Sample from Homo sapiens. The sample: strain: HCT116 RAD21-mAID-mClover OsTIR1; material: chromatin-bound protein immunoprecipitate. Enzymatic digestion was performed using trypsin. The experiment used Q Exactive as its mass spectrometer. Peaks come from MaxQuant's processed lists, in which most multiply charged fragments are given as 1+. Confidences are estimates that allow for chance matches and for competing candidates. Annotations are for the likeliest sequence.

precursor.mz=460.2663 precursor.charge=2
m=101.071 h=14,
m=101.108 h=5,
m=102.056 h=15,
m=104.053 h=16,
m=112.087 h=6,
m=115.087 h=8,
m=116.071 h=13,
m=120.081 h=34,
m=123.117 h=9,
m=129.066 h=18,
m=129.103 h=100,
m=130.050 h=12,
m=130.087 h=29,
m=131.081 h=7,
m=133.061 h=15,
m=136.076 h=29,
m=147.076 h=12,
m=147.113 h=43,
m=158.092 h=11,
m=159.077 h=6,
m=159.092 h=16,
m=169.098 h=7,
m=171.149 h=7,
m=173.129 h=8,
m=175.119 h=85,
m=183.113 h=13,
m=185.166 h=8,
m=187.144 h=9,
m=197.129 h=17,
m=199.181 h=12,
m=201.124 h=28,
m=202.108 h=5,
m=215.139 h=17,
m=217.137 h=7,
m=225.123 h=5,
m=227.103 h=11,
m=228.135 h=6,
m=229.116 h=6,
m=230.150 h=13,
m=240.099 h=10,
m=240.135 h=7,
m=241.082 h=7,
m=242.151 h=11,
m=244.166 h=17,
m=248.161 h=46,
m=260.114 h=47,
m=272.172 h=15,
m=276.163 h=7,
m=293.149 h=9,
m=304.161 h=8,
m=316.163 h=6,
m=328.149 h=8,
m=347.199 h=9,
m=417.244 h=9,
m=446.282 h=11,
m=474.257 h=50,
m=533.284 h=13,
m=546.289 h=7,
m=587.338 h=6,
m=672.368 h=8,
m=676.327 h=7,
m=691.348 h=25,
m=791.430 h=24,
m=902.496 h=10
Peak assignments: y1-H2O 129.103, y4 474.257, y2 248.161, y1 147.113, immonium F 120.081, y1-NH3 130.087, y7 791.430, immonium E 102.056, b5++ 272.172, y2-H2O 230.150, b4 446.282, b6 672.368, internal PET 328.149, b2-NH3 169.098, b3-NH3 316.163, y4-NH3++ 229.116, y5 587.338, a1 101.108
Peptide candidates:
1. KGFLPETK - 0.99
Modified residues: none
Chemical formula: C43H70N10O12
Monoisotopic mass: 918.5175 Da
Precursor error: +0.6 ppm
Share of listed intensity explained: 40%
Bond coverage: 6 of 7
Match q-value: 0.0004
Protein match: Myb-binding protein 1A (MYBBP1A, Q9BQG0)
Position in protein: 1172-1179
Precursor neutral mass: 918.518 Da
Order not shown by the fragments: G2-F3